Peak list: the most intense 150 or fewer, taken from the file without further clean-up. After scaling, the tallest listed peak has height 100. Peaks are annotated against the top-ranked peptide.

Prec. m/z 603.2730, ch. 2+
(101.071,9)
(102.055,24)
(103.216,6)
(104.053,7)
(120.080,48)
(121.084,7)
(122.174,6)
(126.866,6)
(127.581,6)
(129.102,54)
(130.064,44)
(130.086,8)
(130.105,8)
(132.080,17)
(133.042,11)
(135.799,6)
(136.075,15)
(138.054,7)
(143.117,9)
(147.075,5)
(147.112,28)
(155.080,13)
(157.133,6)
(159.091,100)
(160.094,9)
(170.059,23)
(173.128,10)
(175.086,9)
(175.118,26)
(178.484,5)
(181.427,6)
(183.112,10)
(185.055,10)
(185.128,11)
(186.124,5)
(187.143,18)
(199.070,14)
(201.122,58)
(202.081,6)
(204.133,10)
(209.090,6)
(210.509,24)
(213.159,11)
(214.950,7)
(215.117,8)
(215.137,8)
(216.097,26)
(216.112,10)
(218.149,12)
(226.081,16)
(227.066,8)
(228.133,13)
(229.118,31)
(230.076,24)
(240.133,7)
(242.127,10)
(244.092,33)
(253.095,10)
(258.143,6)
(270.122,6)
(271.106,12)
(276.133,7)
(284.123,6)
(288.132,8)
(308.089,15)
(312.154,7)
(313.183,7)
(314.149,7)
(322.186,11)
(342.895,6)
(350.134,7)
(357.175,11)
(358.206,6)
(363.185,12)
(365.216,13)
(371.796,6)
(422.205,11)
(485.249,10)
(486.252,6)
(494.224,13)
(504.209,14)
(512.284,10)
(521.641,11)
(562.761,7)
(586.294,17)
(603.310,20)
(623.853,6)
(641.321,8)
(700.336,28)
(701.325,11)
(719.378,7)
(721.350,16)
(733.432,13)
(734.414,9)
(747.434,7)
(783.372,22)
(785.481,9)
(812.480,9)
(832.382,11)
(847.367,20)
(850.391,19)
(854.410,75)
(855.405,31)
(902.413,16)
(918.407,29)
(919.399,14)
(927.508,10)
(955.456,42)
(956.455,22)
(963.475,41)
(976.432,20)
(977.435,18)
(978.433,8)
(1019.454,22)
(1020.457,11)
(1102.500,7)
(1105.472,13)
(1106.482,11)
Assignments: 104.053 (immonium M); 120.080 (immonium F); 121.084 (immonium F+i); 136.075 (immonium Y); 159.091 (immonium W); 160.094 (immonium W+i); 175.118 (y(1)); 270.122 (b(2)-18); 288.132 (b(2)); 322.186 (y(2)); 485.249 (y(3)); 486.252 (y(3)+i); 586.294 (y(4)); 700.336 (y(5)); 783.372 (y(6)-64); 847.367 (y(6)); 854.410 (y(7)-64); 918.407 (y(7)); 955.456 (y(8)-64); 956.455 (y(8)-64+i); 1019.454 (y(8)); 1020.457 (y(8)+i)
Hits:
  WTAM(ox)NTYFR - 0.99
PTMs: oxidation on M4
Theoretical neutral mass: 1204.5335 Da
Precursor mass error: -1.7 ppm
Share of listed intensity explained: 30%
Bond coverage: 8 of 8
Observed mass: 1204.531 Da

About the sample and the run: The sample under study is from Actinia fragacea. Experimental condition: extract: SDT buffer protein extract, trypsin digest. Digestion was done with trypsin. The measurements were made on Q Exactive HF.